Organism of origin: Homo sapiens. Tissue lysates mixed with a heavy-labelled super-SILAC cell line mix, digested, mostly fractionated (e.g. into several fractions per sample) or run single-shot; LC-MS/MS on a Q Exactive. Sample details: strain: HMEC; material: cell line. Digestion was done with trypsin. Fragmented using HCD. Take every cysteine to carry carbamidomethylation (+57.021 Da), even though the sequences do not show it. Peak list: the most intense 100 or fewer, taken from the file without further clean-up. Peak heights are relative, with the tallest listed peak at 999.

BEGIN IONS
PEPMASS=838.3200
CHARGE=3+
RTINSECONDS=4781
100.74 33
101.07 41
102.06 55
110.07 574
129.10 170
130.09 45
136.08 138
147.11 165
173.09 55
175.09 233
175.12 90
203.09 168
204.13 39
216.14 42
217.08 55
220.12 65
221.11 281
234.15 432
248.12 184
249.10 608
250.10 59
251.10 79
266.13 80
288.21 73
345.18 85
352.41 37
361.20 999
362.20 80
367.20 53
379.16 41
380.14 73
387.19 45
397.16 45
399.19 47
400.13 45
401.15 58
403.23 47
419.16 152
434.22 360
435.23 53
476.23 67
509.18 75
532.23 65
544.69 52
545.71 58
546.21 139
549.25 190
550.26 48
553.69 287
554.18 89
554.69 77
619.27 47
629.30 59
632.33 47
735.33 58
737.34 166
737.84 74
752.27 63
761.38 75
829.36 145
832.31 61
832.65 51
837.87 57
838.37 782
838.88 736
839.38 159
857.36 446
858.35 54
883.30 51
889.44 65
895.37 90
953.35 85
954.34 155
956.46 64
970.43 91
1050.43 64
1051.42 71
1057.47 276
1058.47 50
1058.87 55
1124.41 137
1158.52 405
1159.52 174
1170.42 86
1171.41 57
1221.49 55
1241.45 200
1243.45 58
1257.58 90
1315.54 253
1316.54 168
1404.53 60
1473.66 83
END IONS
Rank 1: QHMEN[Deamidated]EMAHYACDCWDAESK
Posterior probability: 85%
Alternatives: QHMENEMAHYACDCWDAESK as its M+1 isotope (prob. 15%)
Deamidation and a 13C precursor both add about 1 Da.
Modified residues: deamidation on N5
Chemical formula: C102H145N29O38S4
Neutral mass: 2511.938 Da
Order taken from the database: Q1-H2, E4-H9, A17-E18
Fragment annotation, assuming the first: 147.11: y1, 234.15: y2, 434.22: y4, 549.25: y5, 735.33: y6, 895.37: y7, 1170.42: y9, 1241.45: y10, 1404.53: y11, 1058.87: y17(2+), 1124.41: y18(2+), 266.13: b2, 397.16: b3, 752.27: b12(2+), 129.10: y1-18, 130.09: y1-17, 216.14: y2-18, 345.18: y3-18, 173.09: y3-18(2+), 532.23: y5-17, 248.12: b2-18, 249.10: b2-17, 379.16: b3-18, 380.14: b3-17, 509.18: b4-17, 883.30: b7-18, 954.34: b8-18, 546.21: b9-18(2+), 101.07: a1, 832.31: prec-18(3+), 217.08: internal ES, 102.06: E immonium, 110.07: H immonium, 136.08: Y immonium, 250.10: b2-17 M+1, 550.26: y5 M+1, 832.65: prec-18(3+) M+1
Probable second peptide in the scan: AMSEVTSLHEDDWR/2 at m/z 838.38, with 175.12: y1, 203.09: b2, 361.20: y2, 419.16: b4, 476.23: y3, 619.27: b6, 857.36: y6, 956.46: b9, 1057.47: y8, 1158.52: y9